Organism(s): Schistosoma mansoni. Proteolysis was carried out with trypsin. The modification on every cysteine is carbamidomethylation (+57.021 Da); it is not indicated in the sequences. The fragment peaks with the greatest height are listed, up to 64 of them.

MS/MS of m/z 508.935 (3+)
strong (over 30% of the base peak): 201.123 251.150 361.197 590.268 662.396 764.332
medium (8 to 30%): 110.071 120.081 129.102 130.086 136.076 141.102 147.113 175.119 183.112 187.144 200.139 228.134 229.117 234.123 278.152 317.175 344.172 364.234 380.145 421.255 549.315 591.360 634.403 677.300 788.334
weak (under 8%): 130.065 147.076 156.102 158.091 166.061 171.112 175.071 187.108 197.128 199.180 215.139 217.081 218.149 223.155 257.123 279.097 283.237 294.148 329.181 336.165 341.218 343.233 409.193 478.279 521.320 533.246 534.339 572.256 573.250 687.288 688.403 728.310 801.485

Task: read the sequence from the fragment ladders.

The 3+ precursor at m/z 508.935 corresponds to a neutral mass of 1523.783 Da.

y ions in order from the C-terminus, measured from water plus a proton (19.018):
y1 175.119: +156.101 = R
y2 361.197: +186.078 = W
y4 533.246: +172.049 = possibly D + G
y5 590.268: +57.022 = G
y6 677.300: +87.032 = S
y7 764.332: +87.032 = S
The whole peptide (MH+) lies 760.46 above the last y ion, matching a stretch that the mass alone does not identify

The b ions, taken from the N-terminus, build up from a proton (1.007):
b2 251.150: +250.143 = possibly H + L/I
b3 364.234: +113.084 = L/I
b4 421.255: +57.021 = G
b5 534.339: +113.084 = L/I
b6 591.360: +57.021 = G
b7 662.396: +71.036 = A

Joining the ladders at b 662.396 and y 764.332: 99.07 = V

So far the sequence reads <gap 250.143>LGLGAVSSG<gap 172.049>WR, with masses in place of the unread parts. L is written for L/I.

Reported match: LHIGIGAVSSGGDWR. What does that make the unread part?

250.143 Da is LH, whose residues add up to 250.143.
172.049 Da is GD, whose residues add up to 172.048.
The whole peptide comes to 1523.784 Da, against 1523.783 measured.

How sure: confident
Assignments:
- imm(H), 110.071
- internal-SS-28, 147.076
- y1-17, 158.091
- internal-IG, 171.112
- internal-SS, 175.071
- y1, 175.119
- internal-VS, 187.108
- a2, 223.155
- internal-GIG, 228.134
- b2, 251.150
- internal-IGIG, 341.218
- y2-17, 344.172
- y2, 361.197
- b3, 364.234
- b4, 421.255
- y4, 533.246
- b5, 534.339
- y5-18, 572.256
- y5, 590.268
- b6, 591.360
- a7, 634.403
- b7, 662.396
- y6, 677.300
- y7, 764.332